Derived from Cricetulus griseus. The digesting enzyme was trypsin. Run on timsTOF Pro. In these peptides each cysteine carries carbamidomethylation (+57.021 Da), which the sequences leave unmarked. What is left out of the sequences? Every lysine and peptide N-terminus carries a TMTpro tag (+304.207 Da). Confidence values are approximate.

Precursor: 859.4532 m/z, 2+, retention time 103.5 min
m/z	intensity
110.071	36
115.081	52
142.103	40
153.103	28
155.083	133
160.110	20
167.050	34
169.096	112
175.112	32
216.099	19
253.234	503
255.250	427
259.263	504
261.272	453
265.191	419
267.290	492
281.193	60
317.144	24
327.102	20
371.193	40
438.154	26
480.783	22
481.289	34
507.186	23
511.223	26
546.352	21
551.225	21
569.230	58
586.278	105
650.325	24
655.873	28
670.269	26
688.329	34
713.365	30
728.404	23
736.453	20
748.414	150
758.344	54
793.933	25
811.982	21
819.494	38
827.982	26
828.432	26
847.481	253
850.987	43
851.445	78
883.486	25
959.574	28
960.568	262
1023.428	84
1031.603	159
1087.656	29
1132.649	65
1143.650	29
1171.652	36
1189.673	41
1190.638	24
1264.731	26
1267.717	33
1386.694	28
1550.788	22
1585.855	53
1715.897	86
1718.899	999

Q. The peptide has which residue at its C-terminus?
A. N, that is, asparagine.

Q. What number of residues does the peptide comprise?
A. It contains 14 residues.

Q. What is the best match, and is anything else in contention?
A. LQSDVLATGPANNN, probability 99%

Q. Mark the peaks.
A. 758.344 = y8; 546.352 = b2; 748.414 = b4; 847.481 = b5; 960.568 = b6; 1031.603 = b7; 1132.649 = b8; 1189.673 = b9; 1585.855 = b13; 569.230 = y6-NH3; 1171.652 = b9-H2O

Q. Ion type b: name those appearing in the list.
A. b2, b4, b5, b6, b7, b8, b9 and b13.

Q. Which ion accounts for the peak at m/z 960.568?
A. It is b6 at m/z 960.568: the first 6 residues (LQSDVL), charge 1+.

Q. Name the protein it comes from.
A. DENN domain-containing protein 5B isoform X2 (Dennd5b, A0A9J7JZ96), residues 680 to 693; number of other genes with the same peptide: 2.

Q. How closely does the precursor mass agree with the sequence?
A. The calculated m/z equals 859.4556; accordingly, the error equals -2.8 ppm.